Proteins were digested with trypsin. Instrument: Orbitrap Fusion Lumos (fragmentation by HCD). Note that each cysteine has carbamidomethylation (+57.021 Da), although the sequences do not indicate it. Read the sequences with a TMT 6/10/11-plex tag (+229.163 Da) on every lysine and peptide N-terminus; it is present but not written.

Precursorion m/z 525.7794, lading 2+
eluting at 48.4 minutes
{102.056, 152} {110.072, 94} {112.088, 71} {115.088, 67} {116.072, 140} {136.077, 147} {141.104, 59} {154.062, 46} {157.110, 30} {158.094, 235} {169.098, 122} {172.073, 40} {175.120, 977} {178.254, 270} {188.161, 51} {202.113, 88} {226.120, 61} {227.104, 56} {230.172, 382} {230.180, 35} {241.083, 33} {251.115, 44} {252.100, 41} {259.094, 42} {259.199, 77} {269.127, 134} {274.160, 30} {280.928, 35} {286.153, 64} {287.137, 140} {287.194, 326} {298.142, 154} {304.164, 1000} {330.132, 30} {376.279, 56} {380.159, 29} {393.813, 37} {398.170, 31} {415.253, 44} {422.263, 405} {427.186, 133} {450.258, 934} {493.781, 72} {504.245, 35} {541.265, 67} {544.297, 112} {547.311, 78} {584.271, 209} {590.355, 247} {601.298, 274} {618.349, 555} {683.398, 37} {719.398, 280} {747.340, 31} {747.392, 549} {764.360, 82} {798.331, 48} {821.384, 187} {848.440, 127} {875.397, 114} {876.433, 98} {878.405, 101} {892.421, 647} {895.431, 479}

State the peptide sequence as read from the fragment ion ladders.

With m/z 525.7794 and charge 2+, the precursor has a neutral mass of 1049.544 Da.

The y ladder begins at 19.018 (water plus a proton) and is read from the C-terminus:
y1 175.120: +156.102 = R
y2 304.164: +129.044 = E
y4 504.245: +200.081 = a gap that could be A + E
y5 601.298: +97.053 = P
y6 764.360: +163.062 = Y
The gap from the last y ion to the whole peptide (MH+) is 286.19, which corresponds to G with the terminal +229.16

Here is the b series, read from the N-terminus and starting from a proton (1.007):
b1 287.194: +286.187 = G with the terminal +229.16
b2 450.258: +163.064 = Y
b3 547.311: +97.053 = P
b4 618.349: +71.038 = A
b5 747.392: +129.043 = E
b6 876.433: +129.041 = E
(MH+ - H2O) less the final b ion: 156.11 = R

The match is the peptide GYPAEER. Its calculated mass is 1049.534 Da.

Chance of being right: 99%
Marked peaks: y1 175.120 | y2 304.164 | y4 504.245 | y5 601.298 | y6 764.360 | b1 287.194 | b2 450.258 | b3 547.311 | b4 618.349 | b5 747.392 | b6 876.433 | y1-H2O 157.110 | y1-NH3 158.094 | y2-H2O 286.153 | y2-NH3 287.137 | y5-NH3 584.271 | y6-NH3 747.340 | a1 259.199 | a2 422.263 | a4 590.355 | a5 719.398 | a6 848.440 | int(PA-CO) 141.104 | int(PA) 169.098 | int(EE-H2O) 241.083 | int(EE) 259.094 | int(PAE) 298.142 | int(AEE) 330.132 | int(PAEE) 427.186 | imm. E 102.056 | imm. R-NH3 112.088 | imm. Y 136.077 | cleaved tag 230.172